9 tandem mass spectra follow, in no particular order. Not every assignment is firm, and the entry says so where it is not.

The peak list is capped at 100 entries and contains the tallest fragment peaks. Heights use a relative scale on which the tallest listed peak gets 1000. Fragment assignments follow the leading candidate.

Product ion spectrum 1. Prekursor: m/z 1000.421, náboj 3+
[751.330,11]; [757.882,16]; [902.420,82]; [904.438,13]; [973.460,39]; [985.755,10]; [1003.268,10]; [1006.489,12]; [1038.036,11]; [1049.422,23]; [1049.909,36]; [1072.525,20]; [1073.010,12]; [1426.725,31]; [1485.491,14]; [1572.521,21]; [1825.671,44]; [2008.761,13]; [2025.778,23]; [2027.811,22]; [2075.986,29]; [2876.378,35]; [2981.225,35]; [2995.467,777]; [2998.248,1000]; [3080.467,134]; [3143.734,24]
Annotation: [(902.42, "y7"), (973.46, "y8 +A"), (1072.53, "y9 +V"), (1426.73, "y13"), (1485.49, "b11"), (1572.52, "b12 +S"), (1825.67, "b15 +PGV"), (2025.78, "b17 +TV"), (2008.76, "b17-NH3"), (2998.25, "prec")]
Ranking:
* MQC[Carbamidomethyl]C[Carbamidomethyl]C[Carbamidomethyl]DAGRC[Carbamidomethyl]WSPGVTVAPEMC[Carbamidomethyl]PIR selected as M+1 (0.90)
From protein: Fibrillin-1 (FBN1, P35555)
Residues: 356-380
Precursor neutral mass: 2998.241 Da (M+1 peak)

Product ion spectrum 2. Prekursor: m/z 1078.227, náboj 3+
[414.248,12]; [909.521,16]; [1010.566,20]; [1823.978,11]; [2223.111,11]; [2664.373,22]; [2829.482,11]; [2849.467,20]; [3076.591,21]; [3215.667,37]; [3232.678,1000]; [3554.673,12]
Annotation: [(414.25, "y4"), (909.52, "y9"), (1010.57, "y10 +T"), (1823.98, "y18"), (2664.37, "y25"), (2849.47, "y28 +GGA"), (3076.59, "y30 +NI"), (2223.11, "b22"), (3232.68, "prec")]
Ranking:
* GVNIGGAGSYIYEKPLAEGPQVTGPIEVPAAR + a sodium ion in place of a proton (+21.982 Da) (site open) (0.40)
Precursor neutral mass: 3231.659 Da

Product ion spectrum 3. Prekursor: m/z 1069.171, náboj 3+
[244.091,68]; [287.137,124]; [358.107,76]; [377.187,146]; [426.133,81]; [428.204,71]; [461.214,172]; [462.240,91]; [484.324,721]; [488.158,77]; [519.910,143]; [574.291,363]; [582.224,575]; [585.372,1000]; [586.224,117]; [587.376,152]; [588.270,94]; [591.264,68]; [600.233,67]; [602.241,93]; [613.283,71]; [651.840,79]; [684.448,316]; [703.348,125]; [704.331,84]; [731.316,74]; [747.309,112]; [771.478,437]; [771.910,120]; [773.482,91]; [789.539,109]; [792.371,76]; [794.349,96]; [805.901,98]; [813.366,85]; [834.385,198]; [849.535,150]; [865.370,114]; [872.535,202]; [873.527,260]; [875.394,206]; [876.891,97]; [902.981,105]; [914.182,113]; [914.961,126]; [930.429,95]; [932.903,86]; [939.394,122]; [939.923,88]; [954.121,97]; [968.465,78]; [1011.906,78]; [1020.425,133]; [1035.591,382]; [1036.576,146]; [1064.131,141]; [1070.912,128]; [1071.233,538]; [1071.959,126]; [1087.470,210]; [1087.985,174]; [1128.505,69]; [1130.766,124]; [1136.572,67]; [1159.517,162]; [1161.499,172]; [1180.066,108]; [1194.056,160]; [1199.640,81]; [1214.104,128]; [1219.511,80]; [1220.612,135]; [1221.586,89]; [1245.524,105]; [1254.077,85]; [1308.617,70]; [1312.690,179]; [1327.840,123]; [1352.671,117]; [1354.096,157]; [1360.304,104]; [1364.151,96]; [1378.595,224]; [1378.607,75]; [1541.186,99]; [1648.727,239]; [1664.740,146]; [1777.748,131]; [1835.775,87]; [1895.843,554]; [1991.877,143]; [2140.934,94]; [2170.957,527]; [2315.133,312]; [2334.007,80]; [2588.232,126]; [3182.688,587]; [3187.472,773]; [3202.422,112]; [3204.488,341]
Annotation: no assignments
Ranking: no reliable match
Precursor neutral mass: 3204.491 Da

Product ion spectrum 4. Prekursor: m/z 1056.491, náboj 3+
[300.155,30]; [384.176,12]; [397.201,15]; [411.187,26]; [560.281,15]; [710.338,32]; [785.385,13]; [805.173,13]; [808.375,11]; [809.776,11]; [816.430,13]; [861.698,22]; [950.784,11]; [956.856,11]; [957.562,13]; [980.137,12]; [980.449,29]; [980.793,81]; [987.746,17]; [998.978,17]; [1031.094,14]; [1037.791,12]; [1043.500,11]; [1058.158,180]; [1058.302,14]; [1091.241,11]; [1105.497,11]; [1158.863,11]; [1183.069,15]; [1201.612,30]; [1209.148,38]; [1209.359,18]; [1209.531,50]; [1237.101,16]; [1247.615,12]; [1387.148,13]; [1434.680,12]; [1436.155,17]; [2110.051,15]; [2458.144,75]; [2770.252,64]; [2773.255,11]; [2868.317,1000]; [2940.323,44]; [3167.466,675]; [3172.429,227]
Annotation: [(1201.61, "y10"), (2458.14, "y21"), (2868.32, "y25"), (1434.68, "y25++"), (300.16, "b3 +DLA"), (397.20, "b4 +P"), (710.34, "b7 +PSE"), (3167.47, "prec"), (411.19, "internal PPSE")]
Ranking:
* DLAPPSEPSESFQEHTVDGEN[Deamidated]QIVFTHR (0.20)
* DLAPPSEPSESFQEHTVDGENQ[Deamidated]IVFTHR (0.10)
The doubt is over which residue is modified.
Precursor neutral mass: 3166.451 Da

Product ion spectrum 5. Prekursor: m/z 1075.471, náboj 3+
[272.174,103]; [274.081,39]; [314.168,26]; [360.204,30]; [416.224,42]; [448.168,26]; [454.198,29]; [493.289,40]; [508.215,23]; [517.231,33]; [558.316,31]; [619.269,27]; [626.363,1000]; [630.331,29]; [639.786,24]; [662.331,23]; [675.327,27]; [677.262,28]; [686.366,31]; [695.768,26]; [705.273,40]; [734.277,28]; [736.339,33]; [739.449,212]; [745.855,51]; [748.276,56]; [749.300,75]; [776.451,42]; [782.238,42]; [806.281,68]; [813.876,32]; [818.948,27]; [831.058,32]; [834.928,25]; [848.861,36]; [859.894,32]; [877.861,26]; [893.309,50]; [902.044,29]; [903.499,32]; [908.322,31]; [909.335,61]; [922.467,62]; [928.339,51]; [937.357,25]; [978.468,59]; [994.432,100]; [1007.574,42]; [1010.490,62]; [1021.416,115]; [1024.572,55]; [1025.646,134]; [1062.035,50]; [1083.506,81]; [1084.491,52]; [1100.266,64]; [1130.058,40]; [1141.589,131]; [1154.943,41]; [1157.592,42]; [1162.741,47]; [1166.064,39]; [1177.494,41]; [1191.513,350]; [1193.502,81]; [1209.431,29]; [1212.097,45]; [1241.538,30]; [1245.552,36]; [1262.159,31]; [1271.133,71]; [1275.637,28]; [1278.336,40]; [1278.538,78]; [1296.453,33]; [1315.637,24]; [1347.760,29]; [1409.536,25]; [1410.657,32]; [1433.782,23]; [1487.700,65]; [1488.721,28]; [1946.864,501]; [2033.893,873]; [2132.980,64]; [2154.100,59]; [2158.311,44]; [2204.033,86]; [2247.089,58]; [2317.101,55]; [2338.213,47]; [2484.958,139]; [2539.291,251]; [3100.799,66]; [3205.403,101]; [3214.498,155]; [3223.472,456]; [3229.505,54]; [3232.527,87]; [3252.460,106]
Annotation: [(272.17, "y2 +PR"), (416.22, "y4 +GS"), (626.36, "y6 +PL"), (739.45, "y7 +L"), (1141.59, "y11"), (1487.70, "y13 +WC[Carbamidomethyl]"), (859.89, "y15++ +C[Carbamidomethyl]A"), (1946.86, "y17 +PM"), (2033.89, "y18 +S"), (2132.98, "y19 +V"), (2204.03, "y20 +A"), (2317.10, "y21 +L"), (994.43, "y26+++"), (908.32, "b8"), (1021.42, "b9 +L"), (1191.51, "b11 +AV"), (1278.54, "b12 +S"), (806.28, "internal PMC[Carbamidomethyl]AWC[Carbamidomethyl]")]
Ranking:
* GVSSC[Carbamidomethyl]QQ[Deamidated]C[Carbamidomethyl]LAVSPMC[Carbamidomethyl]AWC[Carbamidomethyl]SDEALPLGSPR (0.45)
* GVSSC[Carbamidomethyl]Q[Deamidated]QC[Carbamidomethyl]LAVSPMC[Carbamidomethyl]AWC[Carbamidomethyl]SDEALPLGSPR (0.40)
The doubt is over which residue is modified.
From protein: Integrin beta-3 (ITGB3, P05106)
Residues: 35-63
Precursor neutral mass: 3223.391 Da

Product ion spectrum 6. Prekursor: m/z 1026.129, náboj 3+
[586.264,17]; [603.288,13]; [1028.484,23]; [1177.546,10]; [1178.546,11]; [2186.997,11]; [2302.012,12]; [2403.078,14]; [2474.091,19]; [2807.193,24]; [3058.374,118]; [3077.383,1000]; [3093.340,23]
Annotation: [(1178.55, "y10"), (2187.00, "y19"), (2302.01, "y20 +N[Deamidated]"), (2403.08, "y21 +T"), (2474.09, "y22 +A"), (603.29, "b6"), (586.26, "b6-NH3")]
Ranking:
* QGFGNVATN[Deamidated]TDGKNYC[Carbamidomethyl]GLPGEYWLGNDK (0.40)
* QGFGNVATNTDGKN[Deamidated]YC[Carbamidomethyl]GLPGEYWLGNDK (0.15)
The doubt is over which residue is modified.
Precursor neutral mass: 3075.365 Da

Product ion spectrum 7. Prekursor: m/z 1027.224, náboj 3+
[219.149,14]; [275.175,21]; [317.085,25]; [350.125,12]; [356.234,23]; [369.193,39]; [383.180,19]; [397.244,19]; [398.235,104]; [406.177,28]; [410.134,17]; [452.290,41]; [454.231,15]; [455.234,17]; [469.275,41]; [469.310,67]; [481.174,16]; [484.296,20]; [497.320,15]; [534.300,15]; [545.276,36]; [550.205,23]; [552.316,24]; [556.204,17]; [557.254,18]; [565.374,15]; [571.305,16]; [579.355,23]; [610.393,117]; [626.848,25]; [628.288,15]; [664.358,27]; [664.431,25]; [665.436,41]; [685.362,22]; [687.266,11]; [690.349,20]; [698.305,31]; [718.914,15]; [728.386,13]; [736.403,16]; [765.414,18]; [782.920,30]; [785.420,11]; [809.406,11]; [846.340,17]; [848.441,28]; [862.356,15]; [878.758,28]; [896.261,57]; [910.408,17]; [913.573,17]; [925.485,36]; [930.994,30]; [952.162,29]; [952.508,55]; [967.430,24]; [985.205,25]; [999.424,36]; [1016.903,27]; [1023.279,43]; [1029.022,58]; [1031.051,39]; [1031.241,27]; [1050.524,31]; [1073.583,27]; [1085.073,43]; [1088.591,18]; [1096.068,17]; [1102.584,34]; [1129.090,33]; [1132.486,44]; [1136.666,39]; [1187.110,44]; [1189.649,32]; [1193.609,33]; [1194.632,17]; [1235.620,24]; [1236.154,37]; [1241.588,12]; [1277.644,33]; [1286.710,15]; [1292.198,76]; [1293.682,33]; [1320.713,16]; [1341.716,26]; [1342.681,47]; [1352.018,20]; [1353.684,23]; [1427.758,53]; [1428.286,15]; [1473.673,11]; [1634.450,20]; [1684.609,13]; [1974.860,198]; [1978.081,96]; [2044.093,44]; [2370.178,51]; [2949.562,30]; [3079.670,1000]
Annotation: [(275.18, "y2 +QK"), (1102.58, "y10"), (1085.07, "y19++"), (1235.62, "y22++ +VCV"), (1292.20, "y23++ +L"), (1341.72, "y24++ +V"), (398.24, "b4"), (610.39, "b6 +VL"), (1978.08, "b18"), (1088.59, "b20++ +TP"), (2949.56, "y27-NH3"), (1031.05, "b19-H2O++"), (3079.67, "prec")]
Ranking:
* LLGNVLVCVLAHHFGKEFTPPVQAAYQK (0.60)
Precursor neutral mass: 3078.650 Da

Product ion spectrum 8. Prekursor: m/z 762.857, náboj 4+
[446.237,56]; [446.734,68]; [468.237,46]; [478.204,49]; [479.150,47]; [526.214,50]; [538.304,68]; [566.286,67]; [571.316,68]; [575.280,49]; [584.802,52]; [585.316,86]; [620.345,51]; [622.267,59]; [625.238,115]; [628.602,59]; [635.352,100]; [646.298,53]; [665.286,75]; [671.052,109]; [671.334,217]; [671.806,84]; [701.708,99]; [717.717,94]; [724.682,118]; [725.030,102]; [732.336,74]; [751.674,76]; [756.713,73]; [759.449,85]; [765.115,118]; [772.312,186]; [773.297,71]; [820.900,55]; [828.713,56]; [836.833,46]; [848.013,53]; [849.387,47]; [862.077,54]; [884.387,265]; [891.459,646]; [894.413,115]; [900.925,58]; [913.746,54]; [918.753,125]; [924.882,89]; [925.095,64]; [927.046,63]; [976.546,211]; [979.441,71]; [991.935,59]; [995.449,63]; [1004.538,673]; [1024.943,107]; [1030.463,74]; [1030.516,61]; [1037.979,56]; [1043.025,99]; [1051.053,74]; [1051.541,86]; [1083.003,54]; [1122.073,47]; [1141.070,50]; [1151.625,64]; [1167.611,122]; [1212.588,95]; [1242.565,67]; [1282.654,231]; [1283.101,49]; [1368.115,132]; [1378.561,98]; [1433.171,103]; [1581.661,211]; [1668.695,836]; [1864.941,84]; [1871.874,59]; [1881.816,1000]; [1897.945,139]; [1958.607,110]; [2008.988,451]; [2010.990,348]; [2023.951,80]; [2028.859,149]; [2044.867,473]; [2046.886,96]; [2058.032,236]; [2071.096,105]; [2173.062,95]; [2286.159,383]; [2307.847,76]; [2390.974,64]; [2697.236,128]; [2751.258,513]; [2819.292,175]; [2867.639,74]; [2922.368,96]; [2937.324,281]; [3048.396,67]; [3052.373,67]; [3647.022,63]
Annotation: [(625.24, "y5"), (772.31, "y6 +F"), (1581.66, "y13"), (1668.70, "y14 +S"), (884.39, "y15++ +V"), (1881.82, "y16 +N"), (2044.87, "y17 +Y"), (566.29, "b5"), (891.46, "b8 +PDL"), (446.24, "b8++"), (1004.54, "b9 +I"), (1167.61, "b10 +Y"), (1212.59, "b21++"), (862.08, "b22+++ +C[Carbamidomethyl]"), (478.20, "y8-NH3++"), (1378.56, "y12-NH3"), (1030.46, "b18-NH3++"), (976.55, "a9"), (3048.40, "prec")]
Ranking:
* LDSLHPDLIYNVSWNHN[Deamidated]GSLFC[Carbamidomethyl]SAC[Carbamidomethyl]K (0.75)
* LDSLHPDLIYNVSWN[Deamidated]HNGSLFC[Carbamidomethyl]SAC[Carbamidomethyl]K (0.10)
The doubt is over which residue is modified.
From protein: Coronin-1B (CORO1B, Q9BR76)
Residues: 171-196
Precursor neutral mass: 3047.399 Da

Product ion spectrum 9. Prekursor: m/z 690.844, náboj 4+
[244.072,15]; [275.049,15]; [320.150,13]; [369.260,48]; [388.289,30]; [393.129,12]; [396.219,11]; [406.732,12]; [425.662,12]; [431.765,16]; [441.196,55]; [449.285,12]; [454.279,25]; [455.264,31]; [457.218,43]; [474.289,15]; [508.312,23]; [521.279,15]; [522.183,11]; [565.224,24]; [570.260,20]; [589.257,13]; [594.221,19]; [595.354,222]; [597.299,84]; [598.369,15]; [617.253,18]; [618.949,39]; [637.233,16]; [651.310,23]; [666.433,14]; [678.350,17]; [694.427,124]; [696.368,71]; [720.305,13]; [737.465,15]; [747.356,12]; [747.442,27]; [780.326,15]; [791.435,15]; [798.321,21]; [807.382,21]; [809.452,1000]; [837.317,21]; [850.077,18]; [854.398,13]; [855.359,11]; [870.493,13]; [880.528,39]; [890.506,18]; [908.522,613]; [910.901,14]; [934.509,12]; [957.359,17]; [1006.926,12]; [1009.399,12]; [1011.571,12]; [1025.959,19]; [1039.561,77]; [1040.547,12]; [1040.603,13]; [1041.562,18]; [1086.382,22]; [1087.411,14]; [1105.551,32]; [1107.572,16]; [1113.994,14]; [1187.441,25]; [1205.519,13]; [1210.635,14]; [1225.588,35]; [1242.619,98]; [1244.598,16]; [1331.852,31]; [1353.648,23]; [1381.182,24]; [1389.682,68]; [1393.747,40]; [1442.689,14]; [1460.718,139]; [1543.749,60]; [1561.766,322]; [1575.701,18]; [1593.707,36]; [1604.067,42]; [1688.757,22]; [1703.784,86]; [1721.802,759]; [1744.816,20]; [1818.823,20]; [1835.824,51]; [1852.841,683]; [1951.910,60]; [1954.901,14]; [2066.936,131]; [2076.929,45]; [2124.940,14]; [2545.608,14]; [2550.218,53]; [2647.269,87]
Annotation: [(388.29, "y3 +LKK"), (1105.55, "y9"), (1242.62, "y10 +H"), (1389.68, "y11 +F"), (1460.72, "y12 +A"), (1561.77, "y13 +T"), (1721.80, "y14 +C[Carbamidomethyl]"), (1852.84, "y15 +M"), (1951.91, "y16 +V"), (651.31, "y16+++"), (2066.94, "y17 +D"), (850.08, "y21+++"), (2647.27, "y22 +V"), (369.26, "b3 +LVR"), (595.35, "b5 +PE"), (694.43, "b6 +V"), (809.45, "b7 +D"), (908.52, "b8 +V"), (1039.56, "b9 +M"), (2124.94, "b18"), (747.44, "y6-H2O"), (1225.59, "y10-NH3"), (1543.75, "y13-H2O"), (1703.78, "y14-H2O"), (1835.82, "y15-NH3"), (449.29, "b4-NH3"), (791.44, "b7-H2O"), (890.51, "b8-H2O"), (666.43, "a6"), (880.53, "a8"), (1011.57, "a9"), (393.13, "internal MC[Carbamidomethyl]T"), (441.20, "internal PEVD"), (457.22, "internal TAFH")]
Ranking:
* LVRPEVDVMC[Carbamidomethyl]TAFHD[Dehydrated]NEETFLKK (0.30)
* LVRPEVDVMC[Carbamidomethyl]TAFHDNEE[Dehydrated]TFLKK (0.25)
* LVRPEVDVMC[Carbamidomethyl]TAFHDNEET[Dehydrated]FLKK (0.20)
* LVRPEVDVMC[Carbamidomethyl]TAFHDNE[Dehydrated]ETFLKK (0.15)
The doubt is over which residue is modified.
From protein: Albumin (ALB, P02768)
Residues: 139-161
Precursor neutral mass: 2759.347 Da

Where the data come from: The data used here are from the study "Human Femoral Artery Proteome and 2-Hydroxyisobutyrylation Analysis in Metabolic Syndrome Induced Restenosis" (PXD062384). Species sampled: Homo sapiens. Proteolysis: trypsin. MS/MS acquired on timsTOF Pro. Peaks come from MaxQuant's processed lists, in which most multiply charged fragments are given as 1+.